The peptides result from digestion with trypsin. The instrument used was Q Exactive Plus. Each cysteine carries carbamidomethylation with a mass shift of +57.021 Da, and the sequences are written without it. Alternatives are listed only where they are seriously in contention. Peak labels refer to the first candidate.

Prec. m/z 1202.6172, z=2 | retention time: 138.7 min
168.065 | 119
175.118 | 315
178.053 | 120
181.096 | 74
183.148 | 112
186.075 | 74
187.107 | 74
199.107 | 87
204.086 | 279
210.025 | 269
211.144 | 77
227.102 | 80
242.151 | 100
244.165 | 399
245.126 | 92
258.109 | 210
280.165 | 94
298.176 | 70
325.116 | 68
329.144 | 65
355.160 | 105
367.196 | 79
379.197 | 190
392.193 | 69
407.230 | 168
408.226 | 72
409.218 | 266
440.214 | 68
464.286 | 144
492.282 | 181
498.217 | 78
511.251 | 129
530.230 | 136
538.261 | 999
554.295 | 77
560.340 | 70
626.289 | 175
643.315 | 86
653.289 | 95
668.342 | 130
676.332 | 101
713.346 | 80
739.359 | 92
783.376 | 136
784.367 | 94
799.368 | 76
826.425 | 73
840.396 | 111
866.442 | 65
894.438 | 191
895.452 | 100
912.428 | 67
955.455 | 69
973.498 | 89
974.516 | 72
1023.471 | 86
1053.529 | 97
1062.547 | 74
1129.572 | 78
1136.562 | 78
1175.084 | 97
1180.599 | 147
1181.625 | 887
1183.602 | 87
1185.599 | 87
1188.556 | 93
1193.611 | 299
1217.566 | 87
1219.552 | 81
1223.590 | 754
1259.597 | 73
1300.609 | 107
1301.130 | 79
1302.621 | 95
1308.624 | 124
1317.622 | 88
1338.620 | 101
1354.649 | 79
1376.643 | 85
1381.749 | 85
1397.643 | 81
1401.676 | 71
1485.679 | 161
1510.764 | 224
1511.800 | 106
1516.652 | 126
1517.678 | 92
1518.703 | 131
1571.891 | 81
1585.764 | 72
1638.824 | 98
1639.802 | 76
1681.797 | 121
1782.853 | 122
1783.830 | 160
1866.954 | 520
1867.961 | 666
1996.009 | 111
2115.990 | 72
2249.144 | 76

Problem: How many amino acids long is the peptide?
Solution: The peptide is 21 residues long.

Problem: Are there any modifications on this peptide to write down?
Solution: Yes, as follows: cyclisation to pyroglutamate on the N-terminus.

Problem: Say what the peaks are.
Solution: y1 = 175.118, internal-IP-CO = 183.148, internal-IP = 211.144, internal-QL = 242.151, y2-NH3 = 245.126, internal-EQ = 258.109, b4 = 379.197, y3-NH3 = 392.193, y3 = 409.218, a5 = 464.286, b5 = 492.282, y4 = 538.261, y5 = 653.289, y7 = 894.438, y8 = 1023.471, y18-NH3(2+) = 1053.529, y9 = 1136.562, b11 = 1181.625, precursor-H2O(2+) = 1193.611, y10 = 1223.590, y11 = 1338.620, b13 = 1381.749, y12 = 1485.679, b14 = 1510.764, b15 = 1638.824, y14-NH3 = 1681.797, y15-NH3 = 1782.853, b17 = 1866.954, b17+i = 1867.961, b18 = 1996.009

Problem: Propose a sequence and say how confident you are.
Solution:
#1 (-17.03)-QGIPLITGRFDSLEQLDEFSR [probable, 90%]